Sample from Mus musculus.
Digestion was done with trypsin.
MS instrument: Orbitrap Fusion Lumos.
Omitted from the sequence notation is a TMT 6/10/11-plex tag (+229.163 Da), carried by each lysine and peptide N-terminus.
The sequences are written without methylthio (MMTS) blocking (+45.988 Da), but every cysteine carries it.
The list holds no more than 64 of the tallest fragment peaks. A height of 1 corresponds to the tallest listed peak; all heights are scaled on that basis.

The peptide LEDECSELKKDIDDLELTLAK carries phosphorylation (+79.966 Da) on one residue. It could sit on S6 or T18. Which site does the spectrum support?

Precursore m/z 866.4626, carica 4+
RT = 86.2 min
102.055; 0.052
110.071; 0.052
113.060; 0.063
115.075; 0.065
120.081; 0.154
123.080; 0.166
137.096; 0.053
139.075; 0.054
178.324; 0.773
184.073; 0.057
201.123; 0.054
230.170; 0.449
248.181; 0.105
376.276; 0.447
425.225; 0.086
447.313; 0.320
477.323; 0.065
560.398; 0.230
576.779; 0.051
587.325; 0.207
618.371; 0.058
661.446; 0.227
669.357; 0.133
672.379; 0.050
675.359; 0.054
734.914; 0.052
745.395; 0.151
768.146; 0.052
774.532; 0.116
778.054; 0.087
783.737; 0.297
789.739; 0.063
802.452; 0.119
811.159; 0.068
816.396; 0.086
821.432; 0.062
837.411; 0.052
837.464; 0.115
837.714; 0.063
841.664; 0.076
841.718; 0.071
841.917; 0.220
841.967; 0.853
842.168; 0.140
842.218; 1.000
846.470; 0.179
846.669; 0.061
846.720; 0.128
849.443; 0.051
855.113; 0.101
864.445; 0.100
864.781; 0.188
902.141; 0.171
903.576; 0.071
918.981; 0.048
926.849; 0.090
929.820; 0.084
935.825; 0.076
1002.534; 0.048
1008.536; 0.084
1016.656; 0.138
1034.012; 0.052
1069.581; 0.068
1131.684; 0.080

Modified at S6: LEDECS(ph)ELKKDIDDLELTLAK. With the modification on S6 there is a fit to y4 at 661.446, y5 at 774.532 and y7 at 1016.656; with it on T18 there is not.

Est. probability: 99%
Assigned peaks: 102.055: imm. E | 230.170: tag ion | 376.276: y1 | 447.313: y2 | 560.398: y3 | 587.325: b3 | 661.446: y4 | 768.146: y14+++ | 774.532: y5 | 778.054: b13+++ | 811.159: y15+++ | 816.396: b14+++ | 841.967: parent-H3PO4++++ | 842.218: parent-H3PO4++++ 13C | 903.576: y6 | 1016.656: y7 | 1131.684: y8